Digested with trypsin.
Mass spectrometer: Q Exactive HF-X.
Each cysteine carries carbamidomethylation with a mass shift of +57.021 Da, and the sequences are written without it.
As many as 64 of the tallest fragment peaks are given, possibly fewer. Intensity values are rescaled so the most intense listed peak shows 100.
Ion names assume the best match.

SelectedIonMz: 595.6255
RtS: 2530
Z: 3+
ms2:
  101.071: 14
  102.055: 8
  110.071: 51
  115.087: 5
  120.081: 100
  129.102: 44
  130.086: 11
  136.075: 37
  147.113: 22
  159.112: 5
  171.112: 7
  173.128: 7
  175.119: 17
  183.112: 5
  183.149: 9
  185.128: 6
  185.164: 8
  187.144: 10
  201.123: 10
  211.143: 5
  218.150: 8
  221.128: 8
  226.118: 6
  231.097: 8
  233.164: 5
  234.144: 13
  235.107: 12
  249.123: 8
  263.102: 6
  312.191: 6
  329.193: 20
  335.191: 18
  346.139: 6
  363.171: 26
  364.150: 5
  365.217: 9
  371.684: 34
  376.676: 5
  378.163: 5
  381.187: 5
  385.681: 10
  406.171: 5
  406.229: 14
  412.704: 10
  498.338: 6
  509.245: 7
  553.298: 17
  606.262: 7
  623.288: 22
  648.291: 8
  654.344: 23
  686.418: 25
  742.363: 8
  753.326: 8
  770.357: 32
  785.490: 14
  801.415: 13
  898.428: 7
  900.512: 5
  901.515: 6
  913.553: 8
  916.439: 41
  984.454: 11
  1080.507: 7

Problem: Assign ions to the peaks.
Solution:
ion	m/z
y1+ +K	147.113
y2+ +S	234.144
y3+ +T	335.191
y4+ +A	406.229
y5+ +F	553.298
y6+ +T	654.344
y7+ +F	801.415
y8+ +D	916.439
b4+	381.187
b5+ +Q	509.245
b6+ +N	623.288
b7+ +F	770.357
b7++	385.681
b9+ +VD	984.454
y1-H2O+	129.102
y1-NH3+	130.086
y8-H2O+	898.428
b3-H2O+	226.118
b6-NH3+	606.262
b7-NH3+	753.326
b7-H2O++	376.676
a7+	742.363
int. FT-CO	221.128
int. DF-CO	235.107
int. FT	249.123
int. DF	263.102
int. DFT-H2O	346.139
int. DFT	364.150
Q immonium	101.071
H immonium	110.071
F immonium	120.081

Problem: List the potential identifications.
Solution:
  GSVHQNFVDFTFATSK [0.99]

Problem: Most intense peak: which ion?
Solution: What appears at m/z 120.081 is F immonium, namely the immonium ion of phenylalanine.

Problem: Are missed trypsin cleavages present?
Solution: No missed sites.